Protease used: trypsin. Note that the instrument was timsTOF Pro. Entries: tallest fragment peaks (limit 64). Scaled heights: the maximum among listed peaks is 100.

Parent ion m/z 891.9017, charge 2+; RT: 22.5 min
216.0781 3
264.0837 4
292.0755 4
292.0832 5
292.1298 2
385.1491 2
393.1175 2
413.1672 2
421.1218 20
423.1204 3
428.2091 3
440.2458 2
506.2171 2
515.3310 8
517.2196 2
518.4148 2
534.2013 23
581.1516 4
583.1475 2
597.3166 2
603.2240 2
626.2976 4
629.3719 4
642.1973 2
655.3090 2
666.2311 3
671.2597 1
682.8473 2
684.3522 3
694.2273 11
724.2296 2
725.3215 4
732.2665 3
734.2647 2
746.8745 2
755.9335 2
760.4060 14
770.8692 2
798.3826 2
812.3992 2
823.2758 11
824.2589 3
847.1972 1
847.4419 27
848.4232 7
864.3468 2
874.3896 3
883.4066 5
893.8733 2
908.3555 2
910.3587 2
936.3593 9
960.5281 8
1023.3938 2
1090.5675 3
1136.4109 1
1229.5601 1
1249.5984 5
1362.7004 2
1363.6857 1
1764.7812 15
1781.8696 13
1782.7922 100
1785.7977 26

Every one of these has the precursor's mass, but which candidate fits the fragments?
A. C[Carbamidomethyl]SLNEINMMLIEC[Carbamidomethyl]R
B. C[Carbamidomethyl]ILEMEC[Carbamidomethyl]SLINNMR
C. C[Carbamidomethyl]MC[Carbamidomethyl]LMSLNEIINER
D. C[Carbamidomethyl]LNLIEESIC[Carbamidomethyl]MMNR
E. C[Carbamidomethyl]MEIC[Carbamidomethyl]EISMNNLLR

Answer: E (C[Carbamidomethyl]MEIC[Carbamidomethyl]EISMNNLLR). Compare the matched b and y ions: 0 for A, 4 for B, 1 for C, 0 for D and 14 for E.

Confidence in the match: 99%
Ions assigned: 1782.7922 = precursor | 847.4419 = y7 | 534.2013 = b4 | 421.1218 = b3 | 760.4060 = y6 | 694.2273 = b5 | 823.2758 = b6 | 936.3593 = b7 | 960.5281 = y8 | 515.3310 = y4 | 1249.5984 = y10 | 292.0755 = b2 | 264.0837 = a2 | 629.3719 = y5 | 1362.7004 = y11 | 1023.3938 = b8 | 1136.4109 = b9-18